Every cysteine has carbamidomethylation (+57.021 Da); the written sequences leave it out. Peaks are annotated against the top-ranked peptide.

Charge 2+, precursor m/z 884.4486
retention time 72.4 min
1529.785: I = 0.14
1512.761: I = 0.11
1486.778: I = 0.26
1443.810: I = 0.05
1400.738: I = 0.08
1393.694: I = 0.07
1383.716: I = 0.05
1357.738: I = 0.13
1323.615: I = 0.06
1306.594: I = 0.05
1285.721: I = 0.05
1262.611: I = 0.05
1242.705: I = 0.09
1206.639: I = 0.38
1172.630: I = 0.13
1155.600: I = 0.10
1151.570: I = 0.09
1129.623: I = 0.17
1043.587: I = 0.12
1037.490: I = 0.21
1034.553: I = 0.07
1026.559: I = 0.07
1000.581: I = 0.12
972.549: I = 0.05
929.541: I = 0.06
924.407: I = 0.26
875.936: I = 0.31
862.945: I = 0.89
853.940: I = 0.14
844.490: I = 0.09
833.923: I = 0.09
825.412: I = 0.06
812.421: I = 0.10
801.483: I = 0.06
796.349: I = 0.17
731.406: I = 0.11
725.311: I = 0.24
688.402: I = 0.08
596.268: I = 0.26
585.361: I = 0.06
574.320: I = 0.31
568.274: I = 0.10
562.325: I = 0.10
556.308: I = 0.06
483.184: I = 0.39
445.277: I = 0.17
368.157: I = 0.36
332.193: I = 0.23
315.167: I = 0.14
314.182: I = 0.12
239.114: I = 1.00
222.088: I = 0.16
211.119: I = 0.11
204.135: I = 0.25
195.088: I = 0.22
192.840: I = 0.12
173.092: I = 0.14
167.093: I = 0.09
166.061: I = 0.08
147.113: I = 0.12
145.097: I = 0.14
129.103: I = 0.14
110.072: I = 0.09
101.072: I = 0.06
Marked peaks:
239.114	b(2)
483.184	b(4)
368.157	b(3)
875.936	prec-NH3^2
574.320	y(5)
924.407	b(8)
596.268	b(5)
204.135	y(2)
725.311	b(6)
332.193	y(3)
1037.490	b(9)
796.349	b(7)
445.277	y(4)
1529.785	y(13)
129.103	y(1)-H2O
315.167	y(3)-NH3
1172.630	y(10)
314.182	y(3)-H2O
1043.587	y(9)
147.113	y(1)
731.406	y(6)
1512.761	y(13)-NH3
211.119	a(2)
1155.600	y(10)-NH3
568.274	a(5)
844.490	y(7)
110.072	immonium H
833.923	y(14)^2
1400.738	y(12)
1026.559	y(9)-NH3
825.412	y(14)-NH3^2
101.072	immonium Q
1323.615	b(11)
556.308	y(5)-H2O
1306.594	b(11)-NH3
1285.721	y(11)
972.549	y(8)
1383.716	y(12)-NH3
Top candidate: THEDIEAQIR[Deamidated]EIQGK [near certain, 99%]
Modified residues: citrullination on R10
Calculated monoisotopic mass: 1766.8799 Da
Intensity explained: 62%
Cleavages seen: 14 of 14
Protein: Splicing factor 3B subunit 1 (SF3B1, O75533)
Residues: 7-21
Protein's organism: Homo sapiens
Precursor neutral mass: 1766.883 Da
Order not shown by the fragments: none

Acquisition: Species of origin: Homo sapiens. enzyme=trypsin. Ions fragmented via HCD.